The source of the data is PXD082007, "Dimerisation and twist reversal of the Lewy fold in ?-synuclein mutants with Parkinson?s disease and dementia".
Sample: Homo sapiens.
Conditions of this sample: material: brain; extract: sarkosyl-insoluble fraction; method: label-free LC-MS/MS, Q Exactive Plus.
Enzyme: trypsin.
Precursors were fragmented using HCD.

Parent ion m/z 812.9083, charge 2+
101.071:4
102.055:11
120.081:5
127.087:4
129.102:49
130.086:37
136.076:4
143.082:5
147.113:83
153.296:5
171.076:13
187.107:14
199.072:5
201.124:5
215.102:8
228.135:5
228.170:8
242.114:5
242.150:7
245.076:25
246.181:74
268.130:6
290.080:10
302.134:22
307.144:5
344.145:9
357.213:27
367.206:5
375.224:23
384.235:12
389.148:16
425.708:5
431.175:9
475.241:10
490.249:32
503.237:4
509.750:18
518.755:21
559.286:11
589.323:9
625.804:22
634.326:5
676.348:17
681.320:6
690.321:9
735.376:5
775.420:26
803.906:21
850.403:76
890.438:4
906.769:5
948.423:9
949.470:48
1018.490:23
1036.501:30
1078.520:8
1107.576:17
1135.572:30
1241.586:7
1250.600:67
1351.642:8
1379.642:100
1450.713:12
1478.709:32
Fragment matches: [(147.113, "y(1)+ +K"), (246.181, "y(2)+ +V"), (375.224, "y(3)+ +E"), (490.249, "y(4)+ +D"), (589.323, "y(5)+ +V"), (676.348, "y(6)+ +S"), (775.420, "y(7)+ +V"), (890.438, "y(8)+ +D"), (1078.520, "y(10)+ +ST"), (1241.586, "y(11)+ +Y"), (228.135, "b(3)+ +GGI"), (384.235, "b(4)+ +R"), (634.326, "b(6)+ +YS"), (735.376, "b(7)+ +T"), (850.403, "b(8)+ +D"), (425.708, "b(8)++"), (949.470, "b(9)+ +V"), (475.241, "b(9)++"), (1036.501, "b(10)+ +S"), (518.755, "b(10)++"), (1135.572, "b(11)+ +V"), (1250.600, "b(12)+ +D"), (625.804, "b(12)++"), (1379.642, "b(13)+ +E"), (690.321, "b(13)++"), (1478.709, "b(14)+ +V"), (129.102, "y(1)-H2O+"), (130.086, "y(1)-NH3+"), (228.170, "y(2)-H2O+"), (357.213, "y(3)-H2O+"), (367.206, "b(4)-NH3+"), (1018.490, "b(10)-H2O+"), (509.750, "b(10)-H2O++"), (559.286, "b(11)-H2O++"), (681.320, "b(13)-H2O++"), (1107.576, "a(11)+"), (1351.642, "a(13)+"), (1450.713, "a(14)+"), (803.906, "precursor-H2O++"), (187.107, "int. VS"), (215.102, "int. DV"), (245.076, "int. DE"), (302.134, "int. DVS"), (344.145, "int. VDE"), (431.175, "int. SVDE"), (102.055, "Imm-E"), (136.076, "Imm-Y")]
Interpretation: GGIRYSTDVSVDEVK
Confidence: confident, 99%
Alternatives: none close
PTMs: none; Formula: C69H113N19O26; Calculated monoisotopic mass: 1623.8104 Da; Bonds covered: 12 of 14; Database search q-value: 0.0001; Precursor neutral mass: 1623.802 Da